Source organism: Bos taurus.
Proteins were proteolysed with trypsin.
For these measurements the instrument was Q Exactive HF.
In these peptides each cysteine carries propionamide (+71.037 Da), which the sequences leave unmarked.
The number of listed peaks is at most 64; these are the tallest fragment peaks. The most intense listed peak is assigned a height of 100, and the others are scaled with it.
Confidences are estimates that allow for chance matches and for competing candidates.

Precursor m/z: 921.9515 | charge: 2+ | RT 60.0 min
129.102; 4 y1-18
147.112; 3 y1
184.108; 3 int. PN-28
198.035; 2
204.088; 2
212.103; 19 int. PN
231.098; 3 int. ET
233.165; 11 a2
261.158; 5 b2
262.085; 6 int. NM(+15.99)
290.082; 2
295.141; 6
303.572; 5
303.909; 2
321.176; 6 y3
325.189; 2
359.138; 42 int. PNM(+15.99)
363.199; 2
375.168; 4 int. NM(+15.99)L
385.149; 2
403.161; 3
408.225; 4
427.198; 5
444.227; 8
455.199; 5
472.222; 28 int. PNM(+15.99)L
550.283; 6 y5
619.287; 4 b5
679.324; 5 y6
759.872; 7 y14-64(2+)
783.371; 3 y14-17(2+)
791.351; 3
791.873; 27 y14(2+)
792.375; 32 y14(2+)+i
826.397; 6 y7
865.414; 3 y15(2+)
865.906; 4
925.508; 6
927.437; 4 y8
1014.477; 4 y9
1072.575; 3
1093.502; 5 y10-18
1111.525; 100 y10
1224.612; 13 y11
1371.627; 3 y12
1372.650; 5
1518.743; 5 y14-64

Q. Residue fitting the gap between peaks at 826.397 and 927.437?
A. The observed gap, 101.040, agrees with the residue mass of threonine (T), 101.048.

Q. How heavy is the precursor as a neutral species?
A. In daltons, 1841.888, from (m/z − 1.00728) × 2.

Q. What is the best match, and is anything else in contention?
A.
* LFPNM(+15.99)LPSTFETQSSK: 99%

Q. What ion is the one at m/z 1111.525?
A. At m/z 1111.525: y10, corresponding to the last 10 residues (PSTFETQSSK), charge 1+.

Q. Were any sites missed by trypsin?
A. Missed sites: 0.

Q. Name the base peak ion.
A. The m/z 1111.525 peak is y10, meaning the last 10 residues (PSTFETQSSK), charge 1+.

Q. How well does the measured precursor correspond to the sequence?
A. Against the calculated m/z of 921.9508, the error is +0.8 ppm.